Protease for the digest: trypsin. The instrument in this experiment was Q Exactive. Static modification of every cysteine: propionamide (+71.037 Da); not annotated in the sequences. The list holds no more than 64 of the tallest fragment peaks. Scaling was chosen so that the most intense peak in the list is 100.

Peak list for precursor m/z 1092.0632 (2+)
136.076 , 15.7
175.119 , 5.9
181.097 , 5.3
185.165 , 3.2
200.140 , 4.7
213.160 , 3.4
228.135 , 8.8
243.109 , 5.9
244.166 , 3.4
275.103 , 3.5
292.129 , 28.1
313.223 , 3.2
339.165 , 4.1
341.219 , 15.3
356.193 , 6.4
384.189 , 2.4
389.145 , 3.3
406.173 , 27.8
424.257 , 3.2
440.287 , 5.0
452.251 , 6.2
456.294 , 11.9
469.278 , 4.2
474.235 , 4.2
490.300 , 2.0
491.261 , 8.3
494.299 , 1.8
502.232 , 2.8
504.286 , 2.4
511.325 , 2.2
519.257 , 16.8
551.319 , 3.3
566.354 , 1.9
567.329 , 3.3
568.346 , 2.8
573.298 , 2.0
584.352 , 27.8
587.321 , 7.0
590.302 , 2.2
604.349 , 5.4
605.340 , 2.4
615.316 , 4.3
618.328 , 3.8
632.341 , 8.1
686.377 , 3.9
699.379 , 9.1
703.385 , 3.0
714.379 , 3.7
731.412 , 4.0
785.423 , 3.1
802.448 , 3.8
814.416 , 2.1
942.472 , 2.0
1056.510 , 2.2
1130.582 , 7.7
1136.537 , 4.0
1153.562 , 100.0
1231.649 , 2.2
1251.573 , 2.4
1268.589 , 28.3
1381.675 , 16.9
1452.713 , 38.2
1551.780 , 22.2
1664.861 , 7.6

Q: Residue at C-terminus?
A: Arginine, written R.

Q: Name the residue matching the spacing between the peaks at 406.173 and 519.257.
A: Delta = 113.084; match: leucine or isoleucine (L/I) (residue mass 113.084).

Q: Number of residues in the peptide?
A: The peptide has 19 residues.

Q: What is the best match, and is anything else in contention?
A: YQNLLVAIDPNQDDQPALR
ID confidence: 85%
Runners-up: YQNILVAIDPNQDDQPALR - 15%
Leucine and isoleucine cannot be told apart here.

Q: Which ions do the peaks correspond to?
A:
- 1153.562: y(10)+
- 1452.713: y(13)+
- 1268.589: y(11)+
- 292.129: b(2)+
- 584.352: y(5)+
- 406.173: b(3)+
- 1551.780: y(14)+
- 1381.675: y(12)+
- 519.257: b(4)+
- 136.076: imm. Y
- 341.219: NLL internal
- 456.294: y(4)+
- 699.379: y(6)+
- 228.135: NL internal
- 491.261: a(4)+
- 632.341: b(5)+
- 1664.861: y(15)+
- 356.193: QNL internal
- 243.109: QN internal
- 175.119: y(1)+
- 604.349: a(5)+
- 440.287: NLLV internal
- 200.140: NL-CO internal
- 615.316: b(5)-NH3+
- 469.278: QNLL internal
- 731.412: b(6)+
- 1136.537: y(10)-NH3+
- 802.448: b(7)+
- 714.379: b(6)-NH3+
- 275.103: b(2)-NH3+
- 213.160: LV internal
- 567.329: y(5)-NH3+
- 389.145: b(3)-NH3+
- 185.165: LV-CO internal
- 785.423: b(7)-NH3+
- 502.232: b(4)-NH3+
- 1251.573: y(11)-NH3+
- 1056.510: y(9)+
- 942.472: y(8)+

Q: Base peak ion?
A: m/z 1153.562 = y(10)+; the last 10 residues (PNQDDQPALR), charge 1+.

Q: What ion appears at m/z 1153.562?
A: The ion observed at m/z 1153.562 is y(10)+. It represents the last 10 residues (PNQDDQPALR), charge 1+.

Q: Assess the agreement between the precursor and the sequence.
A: Compared with the calculated m/z (1092.0582), the error amounts to +4.6 ppm.